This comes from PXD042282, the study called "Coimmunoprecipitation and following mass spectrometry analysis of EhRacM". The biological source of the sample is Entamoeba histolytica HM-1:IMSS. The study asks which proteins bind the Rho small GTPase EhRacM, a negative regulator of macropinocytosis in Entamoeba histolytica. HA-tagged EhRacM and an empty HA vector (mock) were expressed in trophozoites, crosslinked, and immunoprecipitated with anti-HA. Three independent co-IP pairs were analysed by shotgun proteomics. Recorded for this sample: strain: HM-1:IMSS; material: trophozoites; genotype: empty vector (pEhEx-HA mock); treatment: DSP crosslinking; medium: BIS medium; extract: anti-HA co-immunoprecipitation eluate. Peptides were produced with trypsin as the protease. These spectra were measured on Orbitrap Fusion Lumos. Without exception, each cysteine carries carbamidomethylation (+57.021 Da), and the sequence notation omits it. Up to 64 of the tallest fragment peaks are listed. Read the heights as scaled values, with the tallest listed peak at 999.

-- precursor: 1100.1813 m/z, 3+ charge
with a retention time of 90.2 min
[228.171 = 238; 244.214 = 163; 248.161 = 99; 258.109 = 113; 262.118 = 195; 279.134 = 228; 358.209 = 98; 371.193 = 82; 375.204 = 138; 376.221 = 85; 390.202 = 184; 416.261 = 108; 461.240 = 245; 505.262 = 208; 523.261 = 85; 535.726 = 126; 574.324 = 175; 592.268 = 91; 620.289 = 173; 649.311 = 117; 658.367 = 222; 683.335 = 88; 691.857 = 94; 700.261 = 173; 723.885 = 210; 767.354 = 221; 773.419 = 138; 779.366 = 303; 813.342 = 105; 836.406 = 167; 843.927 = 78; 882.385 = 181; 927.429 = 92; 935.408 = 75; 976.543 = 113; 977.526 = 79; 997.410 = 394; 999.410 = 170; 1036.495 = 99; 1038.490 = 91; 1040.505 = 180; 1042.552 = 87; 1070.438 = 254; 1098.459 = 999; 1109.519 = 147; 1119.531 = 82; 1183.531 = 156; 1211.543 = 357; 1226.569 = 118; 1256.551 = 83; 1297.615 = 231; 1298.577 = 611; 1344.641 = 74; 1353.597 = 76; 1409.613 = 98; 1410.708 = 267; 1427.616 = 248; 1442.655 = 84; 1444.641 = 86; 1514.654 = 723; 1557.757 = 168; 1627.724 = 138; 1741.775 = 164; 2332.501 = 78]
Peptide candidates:
1) VKPPM[Oxidation]ENDIGEALFNLSESITDDFDEQTK, confident
Molecular formula: C142H220N34O54S | Calculated monoisotopic mass: 3297.5235 Da | Precursor mass error: -0.4 ppm | Bond coverage: 20 of 28 | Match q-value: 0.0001 | Organism: Entamoeba histolytica | Observed mass: 3297.522 Da
Ions assigned: b2 at 228.171 | y2 at 248.161 | internal EQ at 258.109 | internal FN at 262.118 | y3-H2O at 358.209 | internal IGEA at 371.193 | internal LFN at 375.204 | y3 at 376.221 | internal EALF at 461.240 | y4 at 505.262 | y5 at 620.289 | b12 2+ at 649.311 | internal PPM[Oxidation]END at 700.261 | y6 at 767.354 | b15 2+ at 836.406 | y7 at 882.385 | b8 at 927.429 | y8 at 997.410 | b9 at 1040.505 | y9 at 1098.459 | y10 at 1211.543 | b11 at 1226.569 | b12 at 1297.615 | y11 at 1298.577 | y12-H2O at 1409.613 | b13 at 1410.708 | y12 at 1427.616 | y13 at 1514.654 | b14 at 1557.757 | y14 at 1627.724 | y15 at 1741.775